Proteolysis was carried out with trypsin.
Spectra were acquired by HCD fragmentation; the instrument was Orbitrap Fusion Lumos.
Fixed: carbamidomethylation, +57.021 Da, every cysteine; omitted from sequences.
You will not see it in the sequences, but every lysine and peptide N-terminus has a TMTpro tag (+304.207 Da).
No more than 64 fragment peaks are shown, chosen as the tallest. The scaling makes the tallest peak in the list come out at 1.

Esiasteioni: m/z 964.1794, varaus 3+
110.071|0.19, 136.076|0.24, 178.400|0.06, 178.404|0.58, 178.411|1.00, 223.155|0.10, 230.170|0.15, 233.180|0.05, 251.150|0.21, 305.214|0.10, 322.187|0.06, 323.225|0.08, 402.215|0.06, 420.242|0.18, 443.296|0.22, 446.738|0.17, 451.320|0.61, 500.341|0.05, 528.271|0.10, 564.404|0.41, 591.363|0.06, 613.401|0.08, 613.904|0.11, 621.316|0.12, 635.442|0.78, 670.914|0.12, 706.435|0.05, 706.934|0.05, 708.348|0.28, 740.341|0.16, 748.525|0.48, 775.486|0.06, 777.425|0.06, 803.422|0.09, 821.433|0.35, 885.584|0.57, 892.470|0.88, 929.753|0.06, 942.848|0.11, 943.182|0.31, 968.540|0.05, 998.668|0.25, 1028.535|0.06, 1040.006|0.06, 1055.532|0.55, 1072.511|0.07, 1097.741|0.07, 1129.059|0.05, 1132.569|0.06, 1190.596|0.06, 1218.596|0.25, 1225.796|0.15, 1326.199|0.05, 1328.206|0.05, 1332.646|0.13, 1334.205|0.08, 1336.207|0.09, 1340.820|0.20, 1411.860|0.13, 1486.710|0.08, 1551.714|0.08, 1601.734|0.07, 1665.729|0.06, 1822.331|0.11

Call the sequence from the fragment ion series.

With m/z 964.1794 and charge 3+, the precursor has a neutral mass of 2889.516 Da.

Take water plus a proton (19.018) as the start and read the y series from the C-terminus:
y1 451.320: +432.302 = K(+304.21)
y2 564.404: +113.084 = L/I
y3 635.442: +71.038 = A
y4 748.525: +113.083 = L/I
y5 885.584: +137.059 = H
y6 998.668: +113.084 = L/I
y7 1097.741: +99.073 = V
y 1225.796: +128.055 = a gap, perhaps Q, or A + G
y 1340.820: +115.024 = a mass that would fit D
y 1411.860: +71.040 = A
Remainder from the last y ion to MH+: 1478.66 = a gap (residues unknown)

b ladder as read from the N-terminus, with a proton (1.007) as the base:
b1 420.242: +419.235 = D with the terminal +304.21
b3 621.316: +201.074 = a gap, perhaps N + S
b4 708.348: +87.032 = S
b5 821.433: +113.085 = L/I
b6 892.470: +71.037 = A
b7 1055.532: +163.062 = Y
b8 1218.596: +163.064 = Y
b9 1332.646: +114.050 = N
b 1665.729: +333.083 = a gap (residues unknown)

b 1332.646 plus y 1411.860 differs from the neutral mass plus two protons by 147.02 = M(+15.99)

Putting the steps together: D<201.074>SLAYYNM(+15.99)A<115.024><128.055>VLHLALK. This is not a full sequence. L is written for L/I.

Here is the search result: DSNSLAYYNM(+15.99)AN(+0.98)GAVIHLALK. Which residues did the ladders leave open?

SN weighs 201.075, for the gap of 201.074.
N(+0.98) weighs 115.027, for the gap of 115.024.
GA weighs 128.059, for the gap of 128.055.
The whole peptide comes to 2889.519 Da, against 2889.516 measured.

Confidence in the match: 0.99
Explained peaks: 110.071 immonium H | 136.076 immonium Y | 223.155 int. IH-CO | 251.150 int. IH | 305.214 cleaved tag | 322.187 int. HLA | 420.242 b1 | 443.296 y5 2+ | 451.320 y1 | 564.404 y2 | 613.401 y9 2+ | 613.904 y9 2+ M+1 | 621.316 b3 | 635.442 y3 | 670.914 y10 2+ | 706.435 y11 2+ | 706.934 y11 2+ M+1 | 708.348 b4 | 748.525 y4 | 803.422 b5-H2O | 821.433 b5 | 885.584 y5 | 892.470 b6 | 942.848 precursor-CH4SO 3+ | 943.182 precursor-CH4SO 3+ M+1 | 998.668 y6 | 1055.532 b7 | 1097.741 y7 | 1190.596 a8 | 1218.596 b8 | 1225.796 y9 | 1332.646 b9 | 1340.820 y10 | 1411.860 y11 | 1486.710 b11-CH4SO | 1601.734 b12-CH4SO | 1665.729 b12